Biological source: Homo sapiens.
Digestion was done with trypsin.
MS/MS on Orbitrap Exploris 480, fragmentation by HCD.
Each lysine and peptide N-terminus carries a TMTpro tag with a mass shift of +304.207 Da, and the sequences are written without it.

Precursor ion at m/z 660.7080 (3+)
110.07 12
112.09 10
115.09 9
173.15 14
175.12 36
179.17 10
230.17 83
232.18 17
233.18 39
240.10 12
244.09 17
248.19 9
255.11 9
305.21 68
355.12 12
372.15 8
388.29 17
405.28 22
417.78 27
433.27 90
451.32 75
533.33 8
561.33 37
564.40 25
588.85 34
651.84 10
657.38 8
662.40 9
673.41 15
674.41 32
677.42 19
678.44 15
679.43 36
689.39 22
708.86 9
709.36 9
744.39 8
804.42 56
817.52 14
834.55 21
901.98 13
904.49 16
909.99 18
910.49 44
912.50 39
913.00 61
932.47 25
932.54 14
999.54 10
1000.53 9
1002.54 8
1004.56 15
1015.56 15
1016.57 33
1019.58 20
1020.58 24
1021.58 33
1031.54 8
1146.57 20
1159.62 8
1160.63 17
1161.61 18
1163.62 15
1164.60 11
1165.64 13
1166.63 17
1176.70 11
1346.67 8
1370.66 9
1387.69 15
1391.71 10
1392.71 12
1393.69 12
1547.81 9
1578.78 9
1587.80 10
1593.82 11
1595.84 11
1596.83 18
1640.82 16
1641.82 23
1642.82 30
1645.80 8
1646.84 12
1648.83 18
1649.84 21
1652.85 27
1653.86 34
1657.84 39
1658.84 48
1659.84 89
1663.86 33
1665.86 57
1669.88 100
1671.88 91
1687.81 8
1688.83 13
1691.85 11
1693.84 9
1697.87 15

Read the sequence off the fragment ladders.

The precursor has m/z 660.7080 and charge 3+, which gives a neutral mass of 1979.102 Da.

y series, C-terminal residue first, counted from water plus a proton (19.018):
y1 451.32: +432.30 = K(+304.21)
y2 564.40: +113.08 = L/I
y4 834.55: +270.15 = possibly N + R (order not shown)
y 1176.70: +342.15 = an unread stretch
From the last y ion to the whole peptide (MH+): 803.41 = an unread stretch

b ions read from the N-terminal end; the starting point is a proton (1.007):
b1 433.27: +432.26 = Q with the terminal +304.21
b2 561.33: +128.06 = Q
b3 689.39: +128.06 = Q
b4 804.42: +115.03 = D
b5 932.47: +128.05 = Q
b6 1031.54: +99.07 = V
b7 1146.57: +115.03 = D

Together the steps give QQQDQVD[gap 270.15]LK, with each open stretch written as its mass. Mass does not tell L from I, so L stands for either.

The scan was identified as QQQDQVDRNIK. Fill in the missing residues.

270.15: RN, 270.144 by calculation
The peptide's calculated mass is 1979.105 Da.

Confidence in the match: 99%
Marked peaks: imm R-NH3 at 112.09, cleaved tag at 305.21, int. QQD at 372.15, a1+ at 405.28, y4++ at 417.78, b1+ at 433.27, y1+ at 451.32, a2+ at 533.33, b2+ at 561.33, y2+ at 564.40, y7++ at 588.85, b8++ at 651.84, b3+ at 689.39, b9++ at 708.86, b9++ M+1 at 709.36, b4+ at 804.42, y4-NH3+ at 817.52, y4+ at 834.55, a5+ at 904.49, b5+ at 932.47, y5-NH3+ at 932.54, b6+ at 1031.54, b7+ at 1146.57, y7+ at 1176.70